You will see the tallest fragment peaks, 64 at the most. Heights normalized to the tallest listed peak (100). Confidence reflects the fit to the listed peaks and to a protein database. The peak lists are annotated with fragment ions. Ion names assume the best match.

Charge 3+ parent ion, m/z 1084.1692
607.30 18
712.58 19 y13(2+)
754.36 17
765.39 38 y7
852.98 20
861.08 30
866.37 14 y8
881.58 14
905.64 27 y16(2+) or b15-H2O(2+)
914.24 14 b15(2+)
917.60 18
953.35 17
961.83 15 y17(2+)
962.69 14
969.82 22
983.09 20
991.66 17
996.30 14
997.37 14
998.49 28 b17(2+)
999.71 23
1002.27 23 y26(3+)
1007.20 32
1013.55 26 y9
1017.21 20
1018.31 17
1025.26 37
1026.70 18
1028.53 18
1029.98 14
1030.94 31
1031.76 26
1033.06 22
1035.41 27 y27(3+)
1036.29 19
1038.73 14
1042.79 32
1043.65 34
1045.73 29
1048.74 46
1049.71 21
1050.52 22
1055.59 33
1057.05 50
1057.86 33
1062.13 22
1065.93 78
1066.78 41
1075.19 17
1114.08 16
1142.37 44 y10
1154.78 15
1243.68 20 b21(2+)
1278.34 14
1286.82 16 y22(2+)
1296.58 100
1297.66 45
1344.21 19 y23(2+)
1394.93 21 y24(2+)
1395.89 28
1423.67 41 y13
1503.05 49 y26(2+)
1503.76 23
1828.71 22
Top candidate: FVSETDDYEELLKEEPAIEFTGEEAFGR (99%)
Elemental formula: C145H212N32O53; Calculated monoisotopic mass: 3249.4877 Da; Precursor error: -0.6 ppm; Matched intensity: 26%; Cleavages seen: 12 of 27; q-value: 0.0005; Order taken from the database: S3-E4, D7-L11, L12-E15, P16-A17, G22-R28

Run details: Proteolysis was carried out with trypsin. For these spectra the fragmentation method was CID. MS2 resolution: low (0.5 m/z tolerance).